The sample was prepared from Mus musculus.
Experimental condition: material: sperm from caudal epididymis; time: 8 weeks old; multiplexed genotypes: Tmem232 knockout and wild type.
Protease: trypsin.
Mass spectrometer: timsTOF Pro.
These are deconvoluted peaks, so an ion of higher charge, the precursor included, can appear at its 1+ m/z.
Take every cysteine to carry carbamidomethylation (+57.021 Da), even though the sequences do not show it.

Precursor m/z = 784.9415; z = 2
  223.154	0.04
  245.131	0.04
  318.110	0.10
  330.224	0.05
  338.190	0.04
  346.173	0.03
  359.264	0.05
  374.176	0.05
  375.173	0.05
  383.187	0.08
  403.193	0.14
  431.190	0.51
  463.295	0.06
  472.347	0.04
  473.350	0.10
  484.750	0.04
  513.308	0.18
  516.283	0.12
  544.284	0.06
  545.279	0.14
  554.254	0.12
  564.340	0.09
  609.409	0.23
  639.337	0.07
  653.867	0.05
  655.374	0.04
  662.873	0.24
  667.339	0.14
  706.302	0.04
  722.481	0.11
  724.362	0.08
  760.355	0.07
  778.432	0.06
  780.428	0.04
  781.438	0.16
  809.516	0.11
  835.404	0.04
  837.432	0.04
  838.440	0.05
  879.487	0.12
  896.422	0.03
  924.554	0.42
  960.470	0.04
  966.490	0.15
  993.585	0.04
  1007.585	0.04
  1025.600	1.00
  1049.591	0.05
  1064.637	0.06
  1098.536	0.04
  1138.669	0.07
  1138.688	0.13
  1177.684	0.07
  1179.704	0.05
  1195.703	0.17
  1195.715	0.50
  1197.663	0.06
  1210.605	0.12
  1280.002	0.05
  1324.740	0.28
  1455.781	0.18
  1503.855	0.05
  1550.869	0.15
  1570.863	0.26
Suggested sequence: LMEGITDSLHLLVK 0.99
Mods: none; Chemical formula: C70H121N17O21S; Bond coverage: 11 of 13; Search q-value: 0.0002; From protein: Synaptopodin-2 (Synpo2, Q91YE8); Protein's organism: Mus musculus; Measured neutral mass: 1567.868 Da; Order not fixed by the main ion series: L12-K14
Identified fragments:
359.264 → y3
472.347 → y4
609.409 → y5
722.481 → y6
809.516 → y7
924.554 → y8
1025.600 → y9
513.308 → y9^2+
1138.688 → y10
1195.703 → y11
1324.740 → y12
662.873 → y12^2+
1455.781 → y13
245.131 → b2
374.176 → b3
431.190 → b4
544.284 → b5
760.355 → b7
960.470 → b9
1210.605 → b11
1007.585 → y9-H2O
1177.684 → y11-H2O
653.867 → y12-H2O^2+
346.173 → a3
516.283 → a5
318.110 → int(MEG)